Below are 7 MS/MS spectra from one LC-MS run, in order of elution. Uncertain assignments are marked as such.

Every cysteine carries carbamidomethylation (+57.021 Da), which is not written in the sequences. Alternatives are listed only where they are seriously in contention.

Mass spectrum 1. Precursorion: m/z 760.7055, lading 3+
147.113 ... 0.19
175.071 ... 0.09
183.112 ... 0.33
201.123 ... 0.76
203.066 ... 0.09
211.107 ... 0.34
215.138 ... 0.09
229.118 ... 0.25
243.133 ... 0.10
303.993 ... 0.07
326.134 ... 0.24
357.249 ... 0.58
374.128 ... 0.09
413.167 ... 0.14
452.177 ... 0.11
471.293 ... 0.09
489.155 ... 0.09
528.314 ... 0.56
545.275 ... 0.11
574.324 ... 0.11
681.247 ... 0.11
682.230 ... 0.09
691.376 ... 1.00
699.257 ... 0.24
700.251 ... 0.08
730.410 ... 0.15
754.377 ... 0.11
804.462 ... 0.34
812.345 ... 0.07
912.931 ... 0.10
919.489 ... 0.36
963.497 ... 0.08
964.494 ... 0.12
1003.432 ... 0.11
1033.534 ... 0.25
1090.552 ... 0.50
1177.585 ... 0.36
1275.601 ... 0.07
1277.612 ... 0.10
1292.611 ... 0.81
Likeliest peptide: EVVQSTEPNAGHLAIAECQAR
Probability: 60%
Fragment ions:
147.113 ... 0.19 <n/a>
175.071 ... 0.09 <n/a>
183.112 ... 0.33 <n/a>
201.123 ... 0.76 <a(2)>
203.066 ... 0.09 <n/a>
211.107 ... 0.34 <b(2)-H2O>
215.138 ... 0.09 <n/a>
229.118 ... 0.25 <b(2)>
243.133 ... 0.10 <n/a>
303.993 ... 0.07 <n/a>
326.134 ... 0.24 <n/a>
357.249 ... 0.58 <n/a>
374.128 ... 0.09 <n/a>
413.167 ... 0.14 <n/a>
452.177 ... 0.11 <n/a>
471.293 ... 0.09 <n/a>
489.155 ... 0.09 <n/a>
528.314 ... 0.56 <n/a>
545.275 ... 0.11 <n/a>
574.324 ... 0.11 <n/a>
681.247 ... 0.11 <n/a>
682.230 ... 0.09 <n/a>
691.376 ... 1.00 <n/a>
699.257 ... 0.24 <n/a>
700.251 ... 0.08 <n/a>
730.410 ... 0.15 <n/a>
754.377 ... 0.11 <y(14)^2>
804.462 ... 0.34 <n/a>
812.345 ... 0.07 <n/a>
912.931 ... 0.10 <y(17)^2>
919.489 ... 0.36 <n/a>
963.497 ... 0.08 <n/a>
964.494 ... 0.12 <n/a>
1003.432 ... 0.11 <n/a>
1033.534 ... 0.25 <n/a>
1090.552 ... 0.50 <n/a>
1177.585 ... 0.36 <n/a>
1275.601 ... 0.07 <n/a>
1277.612 ... 0.10 <n/a>
1292.611 ... 0.81 <n/a>
Likely interfering peptide: EVDSGNDIYGNPIK [z=2] - 147.113 -> y(1), 357.249 -> y(3), 471.293 -> y(4), 528.314 -> y(5), 691.376 -> y(6), 804.462 -> y(7), 919.489 -> y(8), 1033.534 -> y(9), 1090.552 -> y(10), 1177.585 -> y(11), 1292.611 -> y(12)

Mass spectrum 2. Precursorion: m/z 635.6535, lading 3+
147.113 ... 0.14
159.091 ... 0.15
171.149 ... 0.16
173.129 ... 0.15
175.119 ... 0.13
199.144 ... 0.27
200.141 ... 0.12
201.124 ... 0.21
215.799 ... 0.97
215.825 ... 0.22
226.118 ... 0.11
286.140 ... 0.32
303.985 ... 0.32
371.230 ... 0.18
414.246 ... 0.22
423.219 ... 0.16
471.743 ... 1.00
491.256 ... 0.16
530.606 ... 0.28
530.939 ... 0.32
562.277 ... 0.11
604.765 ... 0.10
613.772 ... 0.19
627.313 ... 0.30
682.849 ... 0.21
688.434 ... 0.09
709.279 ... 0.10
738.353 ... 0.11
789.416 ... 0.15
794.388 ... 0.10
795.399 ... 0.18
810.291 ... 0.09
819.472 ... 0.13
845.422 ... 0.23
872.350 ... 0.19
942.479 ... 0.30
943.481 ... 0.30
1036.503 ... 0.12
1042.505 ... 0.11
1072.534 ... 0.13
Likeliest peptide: LSDPQGALSLEADGHPAAR
Probability: 90%
Formula: C80H129N25O29
Matched intensity: 22%
Fragment ions:
147.113 ... 0.14 <n/a>
159.091 ... 0.15 <n/a>
171.149 ... 0.16 <n/a>
173.129 ... 0.15 <a(2)>
175.119 ... 0.13 <y(1)>
199.144 ... 0.27 <n/a>
200.141 ... 0.12 <n/a>
201.124 ... 0.21 <b(2)>
215.799 ... 0.97 <n/a>
215.825 ... 0.22 <n/a>
226.118 ... 0.11 <n/a>
286.140 ... 0.32 <n/a>
303.985 ... 0.32 <n/a>
371.230 ... 0.18 <n/a>
414.246 ... 0.22 <y(4)>
423.219 ... 0.16 <n/a>
471.743 ... 1.00 <n/a>
491.256 ... 0.16 <n/a>
530.606 ... 0.28 <y(16)^3>
530.939 ... 0.32 <y(16)^3 isotope>
562.277 ... 0.11 <y(11)^2>
604.765 ... 0.10 <n/a>
613.772 ... 0.19 <n/a>
627.313 ... 0.30 <n/a>
682.849 ... 0.21 <y(14)^2>
688.434 ... 0.09 <n/a>
709.279 ... 0.10 <n/a>
738.353 ... 0.11 <n/a>
789.416 ... 0.15 <n/a>
794.388 ... 0.10 <y(8)>
795.399 ... 0.18 <y(16)^2>
810.291 ... 0.09 <n/a>
819.472 ... 0.13 <n/a>
845.422 ... 0.23 <n/a>
872.350 ... 0.19 <n/a>
942.479 ... 0.30 <n/a>
943.481 ... 0.30 <n/a>
1036.503 ... 0.12 <n/a>
1042.505 ... 0.11 <n/a>
1072.534 ... 0.13 <n/a>

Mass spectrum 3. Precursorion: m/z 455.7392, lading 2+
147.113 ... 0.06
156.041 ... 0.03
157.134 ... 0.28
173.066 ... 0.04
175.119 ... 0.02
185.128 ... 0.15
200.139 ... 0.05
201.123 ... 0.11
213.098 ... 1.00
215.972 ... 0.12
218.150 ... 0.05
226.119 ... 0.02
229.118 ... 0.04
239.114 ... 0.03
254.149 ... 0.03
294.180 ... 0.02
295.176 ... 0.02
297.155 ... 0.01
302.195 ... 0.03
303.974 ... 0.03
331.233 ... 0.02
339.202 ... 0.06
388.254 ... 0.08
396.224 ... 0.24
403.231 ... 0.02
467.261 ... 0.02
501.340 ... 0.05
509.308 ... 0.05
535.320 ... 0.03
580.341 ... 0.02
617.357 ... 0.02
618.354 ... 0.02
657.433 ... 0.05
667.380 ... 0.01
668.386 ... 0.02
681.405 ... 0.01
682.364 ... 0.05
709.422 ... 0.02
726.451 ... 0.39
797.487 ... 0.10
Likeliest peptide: DIM(ox)IQFK
Probability: 85%
Formula: C41H67N9O12S
Matched intensity: 9%
Fragment ions:
147.113 ... 0.06 <y(1)>
156.041 ... 0.03 <n/a>
157.134 ... 0.28 <n/a>
173.066 ... 0.04 <n/a>
175.119 ... 0.02 <n/a>
185.128 ... 0.15 <n/a>
200.139 ... 0.05 <n/a>
201.123 ... 0.11 <a(2)>
213.098 ... 1.00 <n/a>
215.972 ... 0.12 <n/a>
218.150 ... 0.05 <n/a>
226.119 ... 0.02 <n/a>
229.118 ... 0.04 <b(2)>
239.114 ... 0.03 <n/a>
254.149 ... 0.03 <n/a>
294.180 ... 0.02 <y(2)>
295.176 ... 0.02 <n/a>
297.155 ... 0.01 <n/a>
302.195 ... 0.03 <n/a>
303.974 ... 0.03 <n/a>
331.233 ... 0.02 <n/a>
339.202 ... 0.06 <n/a>
388.254 ... 0.08 <n/a>
396.224 ... 0.24 <n/a>
403.231 ... 0.02 <n/a>
467.261 ... 0.02 <n/a>
501.340 ... 0.05 <n/a>
509.308 ... 0.05 <n/a>
535.320 ... 0.03 <y(4)>
580.341 ... 0.02 <n/a>
617.357 ... 0.02 <n/a>
618.354 ... 0.02 <n/a>
657.433 ... 0.05 <n/a>
667.380 ... 0.01 <n/a>
668.386 ... 0.02 <n/a>
681.405 ... 0.01 <n/a>
682.364 ... 0.05 <y(5)>
709.422 ... 0.02 <n/a>
726.451 ... 0.39 <n/a>
797.487 ... 0.10 <n/a>

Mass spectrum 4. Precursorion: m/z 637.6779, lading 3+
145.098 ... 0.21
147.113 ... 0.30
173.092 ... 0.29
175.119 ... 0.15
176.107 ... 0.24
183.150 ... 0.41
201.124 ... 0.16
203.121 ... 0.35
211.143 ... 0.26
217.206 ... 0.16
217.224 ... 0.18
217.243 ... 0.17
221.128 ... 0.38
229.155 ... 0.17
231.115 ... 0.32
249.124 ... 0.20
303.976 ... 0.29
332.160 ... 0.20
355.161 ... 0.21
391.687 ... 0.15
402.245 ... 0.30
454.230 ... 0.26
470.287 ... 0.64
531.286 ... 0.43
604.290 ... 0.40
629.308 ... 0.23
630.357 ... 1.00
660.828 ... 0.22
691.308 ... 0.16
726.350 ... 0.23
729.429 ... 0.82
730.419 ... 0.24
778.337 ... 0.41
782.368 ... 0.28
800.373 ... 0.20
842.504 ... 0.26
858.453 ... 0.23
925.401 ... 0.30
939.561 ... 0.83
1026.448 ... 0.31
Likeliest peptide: ATPGAEVTGSTPLVVEQVR
Probability: 90%
Formula: C82H139N23O29
Matched intensity: 43%
Fragment ions:
145.098 ... 0.21 <a(2)>
147.113 ... 0.30 <n/a>
173.092 ... 0.29 <b(2)>
175.119 ... 0.15 <y(1)>
176.107 ... 0.24 <n/a>
183.150 ... 0.41 <n/a>
201.124 ... 0.16 <n/a>
203.121 ... 0.35 <n/a>
211.143 ... 0.26 <n/a>
217.206 ... 0.16 <n/a>
217.224 ... 0.18 <n/a>
217.243 ... 0.17 <n/a>
221.128 ... 0.38 <n/a>
229.155 ... 0.17 <n/a>
231.115 ... 0.32 <n/a>
249.124 ... 0.20 <n/a>
303.976 ... 0.29 <n/a>
332.160 ... 0.20 <n/a>
355.161 ... 0.21 <internal-PGAE>
391.687 ... 0.15 <n/a>
402.245 ... 0.30 <y(3)>
454.230 ... 0.26 <internal-PGAEV>
470.287 ... 0.64 <y(8)^2>
531.286 ... 0.43 <y(4)>
604.290 ... 0.40 <n/a>
629.308 ... 0.23 <n/a>
630.357 ... 1.00 <y(5)>
660.828 ... 0.22 <n/a>
691.308 ... 0.16 <n/a>
726.350 ... 0.23 <n/a>
729.429 ... 0.82 <y(6)>
730.419 ... 0.24 <n/a>
778.337 ... 0.41 <n/a>
782.368 ... 0.28 <n/a>
800.373 ... 0.20 <n/a>
842.504 ... 0.26 <y(7)>
858.453 ... 0.23 <n/a>
925.401 ... 0.30 <n/a>
939.561 ... 0.83 <y(8)>
1026.448 ... 0.31 <n/a>

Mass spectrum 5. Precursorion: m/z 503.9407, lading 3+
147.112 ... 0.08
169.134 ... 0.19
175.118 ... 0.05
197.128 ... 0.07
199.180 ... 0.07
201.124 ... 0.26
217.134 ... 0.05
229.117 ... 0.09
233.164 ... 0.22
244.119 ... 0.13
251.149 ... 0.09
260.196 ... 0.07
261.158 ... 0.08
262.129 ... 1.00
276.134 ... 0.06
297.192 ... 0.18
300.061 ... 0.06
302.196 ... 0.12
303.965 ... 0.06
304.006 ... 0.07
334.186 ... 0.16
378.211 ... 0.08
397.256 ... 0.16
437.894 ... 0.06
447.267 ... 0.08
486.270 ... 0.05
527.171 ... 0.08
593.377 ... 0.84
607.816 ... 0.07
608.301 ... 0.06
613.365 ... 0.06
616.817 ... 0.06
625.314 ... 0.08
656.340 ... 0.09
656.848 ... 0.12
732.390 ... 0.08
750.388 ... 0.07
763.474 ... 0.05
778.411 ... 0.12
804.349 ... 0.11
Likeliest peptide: LFQEDNGLPVHLK
Probability: 50%
Other contenders: LFQEDNGIPVHLK, probability 50%
Fragment ions for the leading candidate:
147.112 ... 0.08 <y(1)>
169.134 ... 0.19 <n/a>
175.118 ... 0.05 <n/a>
197.128 ... 0.07 <n/a>
199.180 ... 0.07 <n/a>
201.124 ... 0.26 <n/a>
217.134 ... 0.05 <n/a>
229.117 ... 0.09 <n/a>
233.164 ... 0.22 <a(2)>
244.119 ... 0.13 <n/a>
251.149 ... 0.09 <n/a>
260.196 ... 0.07 <y(2)>
261.158 ... 0.08 <b(2)>
262.129 ... 1.00 <n/a>
276.134 ... 0.06 <n/a>
297.192 ... 0.18 <y(5)^2>
300.061 ... 0.06 <n/a>
302.196 ... 0.12 <n/a>
303.965 ... 0.06 <n/a>
304.006 ... 0.07 <n/a>
334.186 ... 0.16 <internal-PVH>
378.211 ... 0.08 <n/a>
397.256 ... 0.16 <y(3)>
437.894 ... 0.06 <n/a>
447.267 ... 0.08 <internal-LPVH>
486.270 ... 0.05 <n/a>
527.171 ... 0.08 <n/a>
593.377 ... 0.84 <y(5)>
607.816 ... 0.07 <n/a>
608.301 ... 0.06 <n/a>
613.365 ... 0.06 <n/a>
616.817 ... 0.06 <n/a>
625.314 ... 0.08 <n/a>
656.340 ... 0.09 <n/a>
656.848 ... 0.12 <n/a>
732.390 ... 0.08 <n/a>
750.388 ... 0.07 <n/a>
763.474 ... 0.05 <y(7)>
778.411 ... 0.12 <n/a>
804.349 ... 0.11 <b(7)>

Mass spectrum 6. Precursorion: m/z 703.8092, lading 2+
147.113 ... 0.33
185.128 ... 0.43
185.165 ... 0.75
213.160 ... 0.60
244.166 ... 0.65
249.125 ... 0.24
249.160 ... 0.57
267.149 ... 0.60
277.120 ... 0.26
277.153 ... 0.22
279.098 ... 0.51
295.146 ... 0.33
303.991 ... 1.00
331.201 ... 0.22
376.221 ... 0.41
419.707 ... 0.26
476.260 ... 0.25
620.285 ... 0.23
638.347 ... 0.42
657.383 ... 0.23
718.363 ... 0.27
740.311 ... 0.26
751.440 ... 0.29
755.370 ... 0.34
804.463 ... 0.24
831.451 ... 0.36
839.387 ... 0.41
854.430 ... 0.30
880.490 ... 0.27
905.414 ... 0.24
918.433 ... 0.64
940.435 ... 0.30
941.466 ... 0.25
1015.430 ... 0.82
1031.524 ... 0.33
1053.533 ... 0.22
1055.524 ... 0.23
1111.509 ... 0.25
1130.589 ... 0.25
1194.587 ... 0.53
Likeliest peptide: YDIFQDFDSEK
Probability: 90%
Formula: C64H87N13O23
Matched intensity: 14%
Fragment ions:
147.113 ... 0.33 <y(1)>
185.128 ... 0.43 <n/a>
185.165 ... 0.75 <n/a>
213.160 ... 0.60 <n/a>
244.166 ... 0.65 <n/a>
249.125 ... 0.24 <n/a>
249.160 ... 0.57 <n/a>
267.149 ... 0.60 <n/a>
277.120 ... 0.26 <n/a>
277.153 ... 0.22 <n/a>
279.098 ... 0.51 <b(2)>
295.146 ... 0.33 <n/a>
303.991 ... 1.00 <n/a>
331.201 ... 0.22 <n/a>
376.221 ... 0.41 <n/a>
419.707 ... 0.26 <n/a>
476.260 ... 0.25 <n/a>
620.285 ... 0.23 <n/a>
638.347 ... 0.42 <n/a>
657.383 ... 0.23 <n/a>
718.363 ... 0.27 <n/a>
740.311 ... 0.26 <y(6)>
751.440 ... 0.29 <n/a>
755.370 ... 0.34 <n/a>
804.463 ... 0.24 <n/a>
831.451 ... 0.36 <n/a>
839.387 ... 0.41 <n/a>
854.430 ... 0.30 <n/a>
880.490 ... 0.27 <n/a>
905.414 ... 0.24 <n/a>
918.433 ... 0.64 <n/a>
940.435 ... 0.30 <n/a>
941.466 ... 0.25 <n/a>
1015.430 ... 0.82 <y(8)>
1031.524 ... 0.33 <n/a>
1053.533 ... 0.22 <n/a>
1055.524 ... 0.23 <n/a>
1111.509 ... 0.25 <y(9)-NH3>
1130.589 ... 0.25 <n/a>
1194.587 ... 0.53 <n/a>

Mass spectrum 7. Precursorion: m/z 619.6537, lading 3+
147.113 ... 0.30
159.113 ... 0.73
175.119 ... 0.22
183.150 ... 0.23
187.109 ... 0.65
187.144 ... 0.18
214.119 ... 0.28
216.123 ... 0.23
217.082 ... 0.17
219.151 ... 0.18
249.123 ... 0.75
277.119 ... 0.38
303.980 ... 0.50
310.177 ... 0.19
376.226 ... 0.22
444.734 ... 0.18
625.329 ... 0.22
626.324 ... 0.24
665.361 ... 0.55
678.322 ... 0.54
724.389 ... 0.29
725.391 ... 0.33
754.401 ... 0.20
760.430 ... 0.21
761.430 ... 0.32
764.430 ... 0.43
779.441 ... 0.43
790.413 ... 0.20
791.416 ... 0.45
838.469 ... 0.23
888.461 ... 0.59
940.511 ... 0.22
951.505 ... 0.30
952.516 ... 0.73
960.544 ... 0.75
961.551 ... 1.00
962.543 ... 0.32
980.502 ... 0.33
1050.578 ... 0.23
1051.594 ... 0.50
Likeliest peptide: AFIHWVSQPLTCEIR
Probability: 90%
Formula: C85H129N23O22S
Matched intensity: 14%
Fragment ions:
147.113 ... 0.30 <n/a>
159.113 ... 0.73 <n/a>
175.119 ... 0.22 <y(1)>
183.150 ... 0.23 <n/a>
187.109 ... 0.65 <n/a>
187.144 ... 0.18 <n/a>
214.119 ... 0.28 <n/a>
216.123 ... 0.23 <n/a>
217.082 ... 0.17 <n/a>
219.151 ... 0.18 <n/a>
249.123 ... 0.75 <n/a>
277.119 ... 0.38 <n/a>
303.980 ... 0.50 <n/a>
310.177 ... 0.19 <n/a>
376.226 ... 0.22 <n/a>
444.734 ... 0.18 <y(7)^2>
625.329 ... 0.22 <n/a>
626.324 ... 0.24 <n/a>
665.361 ... 0.55 <n/a>
678.322 ... 0.54 <y(5)>
724.389 ... 0.29 <n/a>
725.391 ... 0.33 <n/a>
754.401 ... 0.20 <b(6)>
760.430 ... 0.21 <n/a>
761.430 ... 0.32 <n/a>
764.430 ... 0.43 <n/a>
779.441 ... 0.43 <n/a>
790.413 ... 0.20 <n/a>
791.416 ... 0.45 <y(6)>
838.469 ... 0.23 <n/a>
888.461 ... 0.59 <y(7)>
940.511 ... 0.22 <n/a>
951.505 ... 0.30 <n/a>
952.516 ... 0.73 <n/a>
960.544 ... 0.75 <n/a>
961.551 ... 1.00 <n/a>
962.543 ... 0.32 <n/a>
980.502 ... 0.33 <n/a>
1050.578 ... 0.23 <n/a>
1051.594 ... 0.50 <n/a>

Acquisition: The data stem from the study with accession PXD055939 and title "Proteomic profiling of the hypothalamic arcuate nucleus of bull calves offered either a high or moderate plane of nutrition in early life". Organism of origin: Bos taurus. The study asks how a high versus moderate plane of nutrition from 2 to 12 weeks of age affects the proteome of the hypothalamic arcuate nucleus in dairy bull calves, in the context of earlier reproductive development. Arcuate nucleus tissue was collected at 12 weeks of age from calves in both diet groups and analysed by label-free proteomics, alongside miRNA and mRNA sequencing. The enzyme used for digestion was trypsin. Spectra from Q Exactive HF, fragmentation method HCD.